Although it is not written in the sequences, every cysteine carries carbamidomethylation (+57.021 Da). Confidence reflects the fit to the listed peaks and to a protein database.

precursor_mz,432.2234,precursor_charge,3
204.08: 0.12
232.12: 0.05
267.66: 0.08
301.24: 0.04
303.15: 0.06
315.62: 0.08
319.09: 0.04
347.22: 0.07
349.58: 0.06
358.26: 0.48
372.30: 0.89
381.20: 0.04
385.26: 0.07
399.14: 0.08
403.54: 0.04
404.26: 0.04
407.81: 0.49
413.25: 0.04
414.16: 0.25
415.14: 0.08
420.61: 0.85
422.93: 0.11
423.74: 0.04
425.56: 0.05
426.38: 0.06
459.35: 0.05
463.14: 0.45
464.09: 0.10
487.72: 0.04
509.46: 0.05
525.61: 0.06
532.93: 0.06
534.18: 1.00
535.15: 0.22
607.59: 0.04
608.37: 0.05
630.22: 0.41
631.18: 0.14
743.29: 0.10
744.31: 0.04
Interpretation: ETFRNLACVGK
Certainty: 99%
Next best: n/a
Formula: C55H91N17O17S | Theoretical neutral mass: 1293.6500 Da | Matched intensity: 43% | Bonds covered: 5 of 10 | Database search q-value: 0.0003 | Precursor neutral mass: 1293.648 Da
Peak annotations:
204.08: 0.12 y2
232.12: 0.05 y4(2+)
267.66: 0.08 unassigned
301.24: 0.04 unassigned
303.15: 0.06 y3
315.62: 0.08 b5-H2O(2+) or y6-NH3(2+)
319.09: 0.04 unassigned
347.22: 0.07 unassigned
349.58: 0.06 unassigned
358.26: 0.48 unassigned
372.30: 0.89 unassigned
381.20: 0.04 unassigned
385.26: 0.07 unassigned
399.14: 0.08 unassigned
403.54: 0.04 unassigned
404.26: 0.04 unassigned
407.81: 0.49 b7-H2O(2+)
413.25: 0.04 unassigned
414.16: 0.25 unassigned
415.14: 0.08 unassigned
420.61: 0.85 unassigned
422.93: 0.11 unassigned
423.74: 0.04 unassigned
425.56: 0.05 unassigned
426.38: 0.06 unassigned
459.35: 0.05 y8(2+)
463.14: 0.45 y4
464.09: 0.10 y4 13C
487.72: 0.04 unassigned
509.46: 0.05 unassigned
525.61: 0.06 unassigned
532.93: 0.06 y9(2+)
534.18: 1.00 y5 or b4
535.15: 0.22 unassigned
607.59: 0.04 unassigned
608.37: 0.05 unassigned
630.22: 0.41 b5-H2O or y6-NH3
631.18: 0.14 unassigned
743.29: 0.10 b6-H2O
744.31: 0.04 b6-H2O 13C

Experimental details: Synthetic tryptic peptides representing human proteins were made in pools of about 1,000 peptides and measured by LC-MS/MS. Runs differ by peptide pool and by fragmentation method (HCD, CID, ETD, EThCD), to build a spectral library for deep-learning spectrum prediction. Sample details: run type: standard; material: synthetic tryptic peptide pool. Precursors were fragmented using CID; instrument: Orbitrap Fusion ETD. Fragment masses are of low resolution, good to about 0.5 m/z. The peptides are synthetic standards.